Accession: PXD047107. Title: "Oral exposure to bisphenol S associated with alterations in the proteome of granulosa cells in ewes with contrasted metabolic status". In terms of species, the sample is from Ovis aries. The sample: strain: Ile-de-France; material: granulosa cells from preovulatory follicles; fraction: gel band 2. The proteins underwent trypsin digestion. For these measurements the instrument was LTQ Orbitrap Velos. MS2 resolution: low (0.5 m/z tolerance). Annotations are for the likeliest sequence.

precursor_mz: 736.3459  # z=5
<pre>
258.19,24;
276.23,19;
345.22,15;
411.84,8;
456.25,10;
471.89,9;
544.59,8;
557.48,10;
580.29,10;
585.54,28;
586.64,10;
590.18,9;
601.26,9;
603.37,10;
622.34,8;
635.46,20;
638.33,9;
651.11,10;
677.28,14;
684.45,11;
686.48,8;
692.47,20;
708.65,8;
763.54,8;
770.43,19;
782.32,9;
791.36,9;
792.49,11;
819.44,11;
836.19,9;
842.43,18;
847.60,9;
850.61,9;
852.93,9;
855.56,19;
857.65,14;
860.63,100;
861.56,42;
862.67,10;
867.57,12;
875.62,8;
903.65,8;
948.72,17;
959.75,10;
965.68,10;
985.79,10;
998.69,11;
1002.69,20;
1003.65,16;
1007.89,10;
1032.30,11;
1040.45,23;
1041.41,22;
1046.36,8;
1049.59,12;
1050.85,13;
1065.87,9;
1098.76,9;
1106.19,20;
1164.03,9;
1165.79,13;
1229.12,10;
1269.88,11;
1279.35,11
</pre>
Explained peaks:
  276.23 y(2)
  635.46 y(5)
  763.54 y(6)
  860.63 y(7)
  959.75 y(8)
  1279.35 y(21)++
  638.33 b(5)
  850.61 b(7)
  965.68 b(8)
  1049.59 b(17)++
  1106.19 b(18)++
  258.19 y(2)-H2O
  861.56 y(7) iso1
Leading candidate: C[+57.0215]C[+57.0215]TESLVN[+0.9840]RRPC[+57.0215]FSDLTLDETYVPKPFDEK, probability 0.70; else C[+57.0215]C[+57.0215]TESLVNRRPC[+57.0215]FSDLTLDETYVPKPFDEK with an M+1 precursor, probability 0.10; else anything else, probability 0.20
Deamidation and a 13C precursor both add about 1 Da.
Neutral mass: 3676.693 Da